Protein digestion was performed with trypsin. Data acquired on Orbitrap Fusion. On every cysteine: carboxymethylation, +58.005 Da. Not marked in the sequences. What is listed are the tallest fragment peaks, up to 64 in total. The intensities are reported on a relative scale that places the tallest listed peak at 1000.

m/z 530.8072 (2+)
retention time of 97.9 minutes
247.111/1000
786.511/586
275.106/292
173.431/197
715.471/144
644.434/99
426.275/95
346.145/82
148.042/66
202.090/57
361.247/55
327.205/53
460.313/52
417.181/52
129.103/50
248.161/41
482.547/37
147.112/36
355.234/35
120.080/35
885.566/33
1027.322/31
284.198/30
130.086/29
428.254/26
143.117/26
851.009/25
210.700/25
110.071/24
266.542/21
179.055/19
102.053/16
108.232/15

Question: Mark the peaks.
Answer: y1 +K 147.112, y2 +T 248.161, y3 +L 361.247, y4 +V 460.313, y6 +IA 644.434, y7 +A 715.471, y8 +A 786.511, y9 +V 885.566, b2 +(fo)-M(ox)V 275.106, b3 +A 346.145, b4 +A 417.181, y1-H2O 129.103, y1-NH3 130.086, a1 148.042, a2 247.111, int IAV 284.198, int AAIA 327.205, int VAAI 355.234

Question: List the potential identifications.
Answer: (fo)-M(ox)VAAIAVLTK [85%]

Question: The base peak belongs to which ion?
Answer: Ion a2 is the peak at m/z 247.111: the first 2 residues (MV), charge 1+, minus CO.

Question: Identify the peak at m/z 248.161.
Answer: The peak at m/z 248.161 is assigned to y2, which represents the last 2 residues (TK), charge 1+.

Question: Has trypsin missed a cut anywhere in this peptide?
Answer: Zero.